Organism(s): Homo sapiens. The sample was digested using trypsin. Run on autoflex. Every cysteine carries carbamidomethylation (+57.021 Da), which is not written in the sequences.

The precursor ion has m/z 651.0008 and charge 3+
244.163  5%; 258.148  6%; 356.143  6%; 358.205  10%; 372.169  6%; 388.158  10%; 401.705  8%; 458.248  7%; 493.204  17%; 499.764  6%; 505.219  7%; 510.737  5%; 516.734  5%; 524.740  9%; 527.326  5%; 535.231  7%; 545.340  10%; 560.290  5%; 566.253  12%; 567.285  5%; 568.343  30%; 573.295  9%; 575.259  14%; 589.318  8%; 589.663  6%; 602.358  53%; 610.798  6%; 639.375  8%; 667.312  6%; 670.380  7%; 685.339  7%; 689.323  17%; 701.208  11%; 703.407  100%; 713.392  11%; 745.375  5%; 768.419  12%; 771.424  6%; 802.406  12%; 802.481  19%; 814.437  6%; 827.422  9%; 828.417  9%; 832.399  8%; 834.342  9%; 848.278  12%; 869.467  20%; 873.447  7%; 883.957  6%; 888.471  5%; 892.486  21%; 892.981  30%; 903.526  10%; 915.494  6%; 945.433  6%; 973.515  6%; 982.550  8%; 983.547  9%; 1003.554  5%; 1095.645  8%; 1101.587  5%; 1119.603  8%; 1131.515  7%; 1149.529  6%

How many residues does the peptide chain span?
A total of 18 residues.

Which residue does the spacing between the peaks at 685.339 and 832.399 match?
That is a gap of 147.060, so it matches phenylalanine (F) (residue mass 147.068).

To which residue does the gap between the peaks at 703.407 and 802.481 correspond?
Measured gap 99.074 versus residue mass 99.068: a match to valine (V).

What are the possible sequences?
SPIYSHFSETVTGASVIR
P(correct): 99%

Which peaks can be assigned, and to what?
372.169 -> internal-SHF, 524.740 -> b9^2+, 527.326 -> y5-18, 535.231 -> internal-YSHF, 545.340 -> y5, 566.253 -> b10-18^2+, 575.259 -> b10^2+, 602.358 -> y6, 667.312 -> b6-18, 685.339 -> b6, 703.407 -> y7, 802.481 -> y8, 827.422 -> y15^2+, 832.399 -> b7, 883.957 -> y16^2+, 903.526 -> y9, 1101.587 -> y11-18, 1119.603 -> y11, 1131.515 -> b10-18, 1149.529 -> b10

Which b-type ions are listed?
b6, b7, b9 and b10.